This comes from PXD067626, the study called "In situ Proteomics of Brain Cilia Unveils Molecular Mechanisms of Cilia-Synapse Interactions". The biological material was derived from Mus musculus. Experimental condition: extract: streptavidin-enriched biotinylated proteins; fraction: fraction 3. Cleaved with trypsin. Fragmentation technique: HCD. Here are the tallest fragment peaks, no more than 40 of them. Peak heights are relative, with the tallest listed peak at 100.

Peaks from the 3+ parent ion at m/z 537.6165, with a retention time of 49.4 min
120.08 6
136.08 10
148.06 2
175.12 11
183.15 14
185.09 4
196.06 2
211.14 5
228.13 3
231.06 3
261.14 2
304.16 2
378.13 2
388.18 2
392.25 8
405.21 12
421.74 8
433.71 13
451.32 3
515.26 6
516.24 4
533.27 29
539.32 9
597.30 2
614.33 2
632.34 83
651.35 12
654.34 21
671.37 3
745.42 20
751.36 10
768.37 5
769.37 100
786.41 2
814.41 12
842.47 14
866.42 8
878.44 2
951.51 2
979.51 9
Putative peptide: (+304.21)-SFDDPIVQTER
Reliability: 99%
Modifications: a TMTpro tag on the N-terminus | Monoisotopic mass: 1609.8272 Da | Cleavages seen: 10 of 10 | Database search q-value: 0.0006 | Species: Mus musculus
Fragment annotation: 120.08 imm(F); 175.12 y1; 183.15 PI-CO internal; 211.14 PI internal; 228.13 VQ internal; 231.06 DD internal; 304.16 y2; 378.13 FDD internal; 388.18 y3-NH3; 392.25 b1; 405.21 y3; 421.74 y7^2+; 515.26 y4-H2O; 516.24 y4-NH3; 533.27 y4; 539.32 b2; 614.33 y5-H2O; 632.34 y5; 654.34 b3; 745.42 y6; 751.36 b4-H2O; 769.37 b4; 842.47 y7; 866.42 b5; 951.51 a6; 979.51 b6